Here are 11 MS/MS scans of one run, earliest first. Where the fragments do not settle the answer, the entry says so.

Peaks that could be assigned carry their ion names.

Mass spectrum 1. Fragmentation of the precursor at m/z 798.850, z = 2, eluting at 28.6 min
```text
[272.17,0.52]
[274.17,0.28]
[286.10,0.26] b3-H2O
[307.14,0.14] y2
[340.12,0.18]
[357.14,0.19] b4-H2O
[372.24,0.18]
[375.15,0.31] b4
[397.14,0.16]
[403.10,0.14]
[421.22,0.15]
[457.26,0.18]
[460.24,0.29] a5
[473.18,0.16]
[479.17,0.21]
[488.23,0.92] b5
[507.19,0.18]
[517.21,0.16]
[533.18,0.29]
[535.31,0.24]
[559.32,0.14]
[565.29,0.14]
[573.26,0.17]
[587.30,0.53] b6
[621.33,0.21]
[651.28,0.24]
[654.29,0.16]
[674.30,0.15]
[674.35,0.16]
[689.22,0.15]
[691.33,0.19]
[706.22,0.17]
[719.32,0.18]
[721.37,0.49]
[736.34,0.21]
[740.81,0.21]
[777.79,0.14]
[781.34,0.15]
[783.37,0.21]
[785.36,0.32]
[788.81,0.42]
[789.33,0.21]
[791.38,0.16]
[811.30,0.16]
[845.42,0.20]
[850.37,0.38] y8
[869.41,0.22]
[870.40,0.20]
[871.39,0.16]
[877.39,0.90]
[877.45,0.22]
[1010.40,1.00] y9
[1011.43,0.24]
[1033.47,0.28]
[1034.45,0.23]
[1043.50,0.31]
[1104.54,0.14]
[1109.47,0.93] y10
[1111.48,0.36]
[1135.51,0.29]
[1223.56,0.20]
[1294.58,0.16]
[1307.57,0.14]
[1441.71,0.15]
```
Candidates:
1) DSTALVC[Carbamidomethyl]DNGSGLC[Carbamidomethyl]K (90%)

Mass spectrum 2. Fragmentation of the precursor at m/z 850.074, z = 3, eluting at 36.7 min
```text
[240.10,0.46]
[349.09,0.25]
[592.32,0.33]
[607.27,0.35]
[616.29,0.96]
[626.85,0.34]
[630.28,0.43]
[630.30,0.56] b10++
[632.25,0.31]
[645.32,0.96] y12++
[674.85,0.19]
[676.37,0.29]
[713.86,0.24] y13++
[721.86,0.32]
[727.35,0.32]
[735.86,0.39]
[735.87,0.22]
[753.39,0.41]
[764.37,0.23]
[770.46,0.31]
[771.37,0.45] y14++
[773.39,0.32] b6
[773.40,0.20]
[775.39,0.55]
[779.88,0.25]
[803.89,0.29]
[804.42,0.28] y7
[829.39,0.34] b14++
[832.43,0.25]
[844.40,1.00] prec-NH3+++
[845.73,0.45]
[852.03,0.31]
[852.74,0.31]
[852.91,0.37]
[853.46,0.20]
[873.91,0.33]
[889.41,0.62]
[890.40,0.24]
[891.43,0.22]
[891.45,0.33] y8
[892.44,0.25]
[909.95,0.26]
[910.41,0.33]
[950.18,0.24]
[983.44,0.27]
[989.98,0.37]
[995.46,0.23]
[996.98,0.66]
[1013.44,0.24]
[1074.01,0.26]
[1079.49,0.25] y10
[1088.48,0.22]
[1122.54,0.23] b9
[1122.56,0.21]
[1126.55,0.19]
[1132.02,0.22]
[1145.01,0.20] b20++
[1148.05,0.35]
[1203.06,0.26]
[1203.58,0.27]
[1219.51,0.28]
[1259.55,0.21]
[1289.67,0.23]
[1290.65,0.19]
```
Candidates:
1) YIQRPDYADHPLGMSESEQALK (90%)

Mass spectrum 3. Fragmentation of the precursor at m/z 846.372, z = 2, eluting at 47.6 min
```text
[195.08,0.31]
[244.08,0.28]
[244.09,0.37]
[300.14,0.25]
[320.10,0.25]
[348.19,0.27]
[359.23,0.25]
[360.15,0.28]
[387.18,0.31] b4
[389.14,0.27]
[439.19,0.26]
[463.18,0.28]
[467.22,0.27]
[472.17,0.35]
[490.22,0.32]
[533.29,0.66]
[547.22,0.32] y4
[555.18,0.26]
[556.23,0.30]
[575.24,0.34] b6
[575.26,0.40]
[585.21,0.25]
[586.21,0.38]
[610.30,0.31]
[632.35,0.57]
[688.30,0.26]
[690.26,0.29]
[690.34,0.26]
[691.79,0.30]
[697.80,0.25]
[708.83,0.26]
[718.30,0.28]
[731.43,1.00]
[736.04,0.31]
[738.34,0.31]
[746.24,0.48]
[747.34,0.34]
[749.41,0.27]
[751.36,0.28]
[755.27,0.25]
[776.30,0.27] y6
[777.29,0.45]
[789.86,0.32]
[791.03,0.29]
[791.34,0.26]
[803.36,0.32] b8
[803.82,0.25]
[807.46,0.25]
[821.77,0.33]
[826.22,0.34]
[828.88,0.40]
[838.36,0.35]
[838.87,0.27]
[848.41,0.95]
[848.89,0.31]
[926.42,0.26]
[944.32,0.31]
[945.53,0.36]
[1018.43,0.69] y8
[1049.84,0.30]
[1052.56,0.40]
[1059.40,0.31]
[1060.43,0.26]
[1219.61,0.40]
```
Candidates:
1) SGIEGMVELNDC[Carbamidomethyl]DPR (55%)

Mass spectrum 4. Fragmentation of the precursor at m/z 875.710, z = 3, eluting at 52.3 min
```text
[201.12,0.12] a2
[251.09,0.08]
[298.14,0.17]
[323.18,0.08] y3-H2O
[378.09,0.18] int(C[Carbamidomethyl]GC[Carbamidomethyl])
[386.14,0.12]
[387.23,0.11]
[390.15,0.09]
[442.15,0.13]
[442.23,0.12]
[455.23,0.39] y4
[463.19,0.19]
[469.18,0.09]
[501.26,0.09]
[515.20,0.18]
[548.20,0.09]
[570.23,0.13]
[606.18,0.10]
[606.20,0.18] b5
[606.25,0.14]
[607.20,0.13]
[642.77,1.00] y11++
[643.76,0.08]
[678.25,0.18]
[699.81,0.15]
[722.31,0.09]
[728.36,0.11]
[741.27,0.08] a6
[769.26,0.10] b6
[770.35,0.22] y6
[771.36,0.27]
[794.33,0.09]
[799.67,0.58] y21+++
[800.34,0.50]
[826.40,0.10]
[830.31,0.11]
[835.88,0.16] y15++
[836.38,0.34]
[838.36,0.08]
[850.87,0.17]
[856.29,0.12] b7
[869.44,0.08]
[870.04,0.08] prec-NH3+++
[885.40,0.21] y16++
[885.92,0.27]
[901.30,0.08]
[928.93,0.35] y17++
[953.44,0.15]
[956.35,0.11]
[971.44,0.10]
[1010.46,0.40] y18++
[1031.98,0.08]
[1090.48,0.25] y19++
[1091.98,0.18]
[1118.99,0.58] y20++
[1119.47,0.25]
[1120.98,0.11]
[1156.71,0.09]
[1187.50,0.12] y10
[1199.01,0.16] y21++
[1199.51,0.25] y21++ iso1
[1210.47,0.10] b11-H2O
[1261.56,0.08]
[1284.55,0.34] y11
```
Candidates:
1) DLC[Carbamidomethyl]GC[Carbamidomethyl]YSVSSVLPGC[Carbamidomethyl]AEPW[Dioxidation]NHGK (85%)

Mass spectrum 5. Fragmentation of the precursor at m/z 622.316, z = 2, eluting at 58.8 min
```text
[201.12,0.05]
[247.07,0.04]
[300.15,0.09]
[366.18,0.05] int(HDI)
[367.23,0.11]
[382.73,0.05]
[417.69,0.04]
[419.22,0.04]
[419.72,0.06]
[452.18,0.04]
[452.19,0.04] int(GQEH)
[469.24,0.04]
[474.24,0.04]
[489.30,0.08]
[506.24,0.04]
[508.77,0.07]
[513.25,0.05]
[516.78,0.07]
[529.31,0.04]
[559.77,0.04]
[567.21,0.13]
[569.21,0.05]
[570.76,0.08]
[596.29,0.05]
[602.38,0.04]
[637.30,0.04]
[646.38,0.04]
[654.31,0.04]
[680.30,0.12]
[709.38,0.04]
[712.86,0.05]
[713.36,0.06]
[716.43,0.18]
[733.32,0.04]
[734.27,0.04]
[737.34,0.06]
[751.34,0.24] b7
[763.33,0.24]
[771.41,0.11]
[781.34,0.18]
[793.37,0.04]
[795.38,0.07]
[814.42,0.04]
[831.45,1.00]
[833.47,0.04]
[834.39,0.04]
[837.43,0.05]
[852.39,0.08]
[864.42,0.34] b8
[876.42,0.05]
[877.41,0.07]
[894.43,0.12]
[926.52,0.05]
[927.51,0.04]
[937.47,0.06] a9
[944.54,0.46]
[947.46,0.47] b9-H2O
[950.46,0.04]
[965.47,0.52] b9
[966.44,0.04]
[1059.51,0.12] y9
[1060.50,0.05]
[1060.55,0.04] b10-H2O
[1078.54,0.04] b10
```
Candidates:
1) ALGQEHDITLF (99%)

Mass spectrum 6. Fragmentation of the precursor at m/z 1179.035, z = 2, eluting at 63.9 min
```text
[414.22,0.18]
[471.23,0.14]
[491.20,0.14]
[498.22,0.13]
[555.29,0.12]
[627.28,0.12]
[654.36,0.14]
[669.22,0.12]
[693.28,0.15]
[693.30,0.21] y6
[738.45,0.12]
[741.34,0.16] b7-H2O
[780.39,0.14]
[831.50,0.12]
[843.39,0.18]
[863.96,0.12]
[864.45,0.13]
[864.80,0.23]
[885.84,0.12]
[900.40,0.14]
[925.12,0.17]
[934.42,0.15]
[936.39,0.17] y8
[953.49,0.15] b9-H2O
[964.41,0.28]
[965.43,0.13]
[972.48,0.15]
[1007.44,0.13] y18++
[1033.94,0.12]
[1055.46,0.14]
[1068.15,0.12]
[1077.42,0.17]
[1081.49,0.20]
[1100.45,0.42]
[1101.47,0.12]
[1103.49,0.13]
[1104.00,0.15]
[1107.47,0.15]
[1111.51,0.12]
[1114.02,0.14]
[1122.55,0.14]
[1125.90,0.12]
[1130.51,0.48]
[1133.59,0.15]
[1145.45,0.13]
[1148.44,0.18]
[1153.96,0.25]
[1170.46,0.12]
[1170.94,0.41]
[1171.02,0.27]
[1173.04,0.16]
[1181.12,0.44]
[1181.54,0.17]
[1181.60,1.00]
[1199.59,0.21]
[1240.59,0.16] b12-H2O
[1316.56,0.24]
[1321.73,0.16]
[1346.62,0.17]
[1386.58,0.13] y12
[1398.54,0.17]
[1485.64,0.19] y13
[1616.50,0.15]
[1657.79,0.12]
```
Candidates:
1) LTESPC[Carbamidomethyl]ALVASQ[Deamidated]YGWSGNMER (35%)
2) LTESPC[Carbamidomethyl]ALVASQYGWSGN[Deamidated]MER (5%)
Same sequence; the site is what is uncertain.

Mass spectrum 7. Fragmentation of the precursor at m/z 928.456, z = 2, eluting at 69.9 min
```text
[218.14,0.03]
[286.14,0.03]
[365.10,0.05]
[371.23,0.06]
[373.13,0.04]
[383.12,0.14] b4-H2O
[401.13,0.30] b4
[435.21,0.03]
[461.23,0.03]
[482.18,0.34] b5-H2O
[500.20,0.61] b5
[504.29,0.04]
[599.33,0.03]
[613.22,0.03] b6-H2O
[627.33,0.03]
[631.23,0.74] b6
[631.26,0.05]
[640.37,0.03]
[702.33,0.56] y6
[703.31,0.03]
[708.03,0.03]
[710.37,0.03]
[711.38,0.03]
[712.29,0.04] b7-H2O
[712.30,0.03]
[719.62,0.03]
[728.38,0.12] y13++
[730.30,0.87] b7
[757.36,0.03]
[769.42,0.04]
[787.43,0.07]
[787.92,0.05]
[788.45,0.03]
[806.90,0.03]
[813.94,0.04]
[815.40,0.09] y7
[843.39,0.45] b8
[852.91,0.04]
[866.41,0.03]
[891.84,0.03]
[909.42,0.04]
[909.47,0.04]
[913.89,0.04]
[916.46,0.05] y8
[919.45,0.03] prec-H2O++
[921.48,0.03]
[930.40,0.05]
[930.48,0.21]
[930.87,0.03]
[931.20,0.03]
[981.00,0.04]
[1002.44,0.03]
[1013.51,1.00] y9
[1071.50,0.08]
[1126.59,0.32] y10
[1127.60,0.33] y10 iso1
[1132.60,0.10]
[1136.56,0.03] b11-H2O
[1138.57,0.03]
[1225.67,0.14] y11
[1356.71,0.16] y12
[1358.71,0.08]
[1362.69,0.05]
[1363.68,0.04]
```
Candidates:
1) [Delta:H(2)C(2)]-DGDSVMVLPTIPEEEAK (85%)

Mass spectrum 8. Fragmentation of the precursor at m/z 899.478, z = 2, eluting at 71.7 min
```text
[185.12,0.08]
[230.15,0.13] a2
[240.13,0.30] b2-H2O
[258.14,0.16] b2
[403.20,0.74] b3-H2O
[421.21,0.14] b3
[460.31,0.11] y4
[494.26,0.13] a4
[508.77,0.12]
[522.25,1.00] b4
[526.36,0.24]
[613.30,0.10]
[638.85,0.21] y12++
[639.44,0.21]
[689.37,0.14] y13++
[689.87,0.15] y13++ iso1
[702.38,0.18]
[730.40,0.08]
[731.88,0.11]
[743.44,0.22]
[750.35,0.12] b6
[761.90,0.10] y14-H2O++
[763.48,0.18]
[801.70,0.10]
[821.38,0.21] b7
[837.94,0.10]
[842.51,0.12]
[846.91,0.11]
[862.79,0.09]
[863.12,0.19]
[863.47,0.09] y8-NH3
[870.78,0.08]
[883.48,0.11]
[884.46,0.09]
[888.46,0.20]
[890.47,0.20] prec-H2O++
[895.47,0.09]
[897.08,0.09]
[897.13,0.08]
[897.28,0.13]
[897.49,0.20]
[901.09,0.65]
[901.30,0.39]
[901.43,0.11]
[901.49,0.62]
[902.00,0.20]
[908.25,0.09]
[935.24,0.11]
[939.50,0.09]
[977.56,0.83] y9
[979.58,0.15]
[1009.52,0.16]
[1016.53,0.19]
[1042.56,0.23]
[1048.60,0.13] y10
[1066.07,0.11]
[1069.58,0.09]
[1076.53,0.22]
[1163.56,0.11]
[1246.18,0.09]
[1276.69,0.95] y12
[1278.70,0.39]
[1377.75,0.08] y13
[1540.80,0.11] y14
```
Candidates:
1) [Carbamidomethyl]-VTYTPMAPGSYLISIK (40%)

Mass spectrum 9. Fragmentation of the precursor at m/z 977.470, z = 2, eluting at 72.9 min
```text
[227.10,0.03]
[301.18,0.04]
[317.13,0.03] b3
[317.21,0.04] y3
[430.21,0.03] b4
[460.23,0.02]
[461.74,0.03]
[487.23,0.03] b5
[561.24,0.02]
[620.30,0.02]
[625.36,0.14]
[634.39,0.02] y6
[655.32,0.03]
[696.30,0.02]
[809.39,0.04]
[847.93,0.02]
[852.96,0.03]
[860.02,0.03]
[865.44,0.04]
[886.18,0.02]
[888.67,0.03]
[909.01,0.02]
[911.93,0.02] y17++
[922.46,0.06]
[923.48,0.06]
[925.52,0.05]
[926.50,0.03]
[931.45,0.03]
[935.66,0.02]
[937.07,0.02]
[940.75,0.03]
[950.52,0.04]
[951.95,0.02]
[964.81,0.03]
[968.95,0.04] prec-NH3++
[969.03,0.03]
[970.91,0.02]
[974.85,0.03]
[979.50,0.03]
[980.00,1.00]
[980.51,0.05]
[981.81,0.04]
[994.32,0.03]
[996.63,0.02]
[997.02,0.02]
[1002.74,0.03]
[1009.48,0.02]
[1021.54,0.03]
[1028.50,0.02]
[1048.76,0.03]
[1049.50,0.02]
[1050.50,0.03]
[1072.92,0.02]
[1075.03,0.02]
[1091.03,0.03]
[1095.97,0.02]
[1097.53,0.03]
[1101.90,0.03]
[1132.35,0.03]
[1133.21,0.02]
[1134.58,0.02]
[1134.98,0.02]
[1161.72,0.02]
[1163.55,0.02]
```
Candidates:
1) MQGLGC[Carbamidomethyl]DEMLQGFAVAVK (75%)

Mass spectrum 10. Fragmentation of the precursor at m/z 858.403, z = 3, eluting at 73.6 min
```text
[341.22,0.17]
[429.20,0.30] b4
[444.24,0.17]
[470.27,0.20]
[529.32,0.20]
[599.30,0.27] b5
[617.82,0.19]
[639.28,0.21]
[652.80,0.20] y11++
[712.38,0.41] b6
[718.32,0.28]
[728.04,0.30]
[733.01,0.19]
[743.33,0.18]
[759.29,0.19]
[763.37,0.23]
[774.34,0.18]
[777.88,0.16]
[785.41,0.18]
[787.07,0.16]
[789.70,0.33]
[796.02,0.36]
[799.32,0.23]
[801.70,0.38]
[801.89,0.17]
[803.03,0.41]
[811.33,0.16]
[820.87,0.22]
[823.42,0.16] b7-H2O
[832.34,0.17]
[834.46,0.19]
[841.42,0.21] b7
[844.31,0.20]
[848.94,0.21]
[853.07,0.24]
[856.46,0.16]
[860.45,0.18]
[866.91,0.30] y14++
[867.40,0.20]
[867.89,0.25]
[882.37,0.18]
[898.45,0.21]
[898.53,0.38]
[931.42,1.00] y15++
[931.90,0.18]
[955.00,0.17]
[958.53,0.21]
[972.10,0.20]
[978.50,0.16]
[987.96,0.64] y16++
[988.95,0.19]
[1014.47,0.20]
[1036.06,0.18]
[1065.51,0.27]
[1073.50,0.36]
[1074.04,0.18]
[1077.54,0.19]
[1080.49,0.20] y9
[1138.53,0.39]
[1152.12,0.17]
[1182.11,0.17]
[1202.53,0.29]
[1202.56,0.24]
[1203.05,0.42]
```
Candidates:
1) AVEEK[Acetyl]IEWLESHQDADIEDFK (40%)

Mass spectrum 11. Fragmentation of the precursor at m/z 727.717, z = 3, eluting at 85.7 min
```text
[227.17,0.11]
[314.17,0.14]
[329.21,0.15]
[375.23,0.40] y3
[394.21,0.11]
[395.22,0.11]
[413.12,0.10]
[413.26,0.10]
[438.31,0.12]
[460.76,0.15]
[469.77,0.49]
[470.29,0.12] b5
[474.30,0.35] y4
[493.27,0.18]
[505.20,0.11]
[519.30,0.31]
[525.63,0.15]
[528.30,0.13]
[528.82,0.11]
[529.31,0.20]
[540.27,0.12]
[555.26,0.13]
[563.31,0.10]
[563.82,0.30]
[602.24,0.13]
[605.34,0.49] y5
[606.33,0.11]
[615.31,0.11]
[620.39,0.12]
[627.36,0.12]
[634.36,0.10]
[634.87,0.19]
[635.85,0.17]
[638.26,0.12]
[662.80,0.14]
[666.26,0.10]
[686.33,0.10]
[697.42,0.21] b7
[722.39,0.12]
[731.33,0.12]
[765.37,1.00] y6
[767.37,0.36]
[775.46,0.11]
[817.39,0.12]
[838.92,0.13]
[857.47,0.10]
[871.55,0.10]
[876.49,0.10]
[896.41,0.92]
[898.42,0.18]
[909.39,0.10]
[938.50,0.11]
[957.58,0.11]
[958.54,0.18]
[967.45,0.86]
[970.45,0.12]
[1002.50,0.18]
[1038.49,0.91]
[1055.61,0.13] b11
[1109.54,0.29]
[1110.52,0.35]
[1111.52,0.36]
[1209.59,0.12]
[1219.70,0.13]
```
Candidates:
1) VLGSILNASTVAAAM[Oxidation]C[Carbamidomethyl]MVVTR as its M+1 isotope (90%)

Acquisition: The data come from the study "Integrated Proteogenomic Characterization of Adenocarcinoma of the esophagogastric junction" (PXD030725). Organism of origin: Homo sapiens. Sample details: material: esophagogastric junction tissue. The enzyme used for digestion was trypsin. Acquisition instrument: autoflex.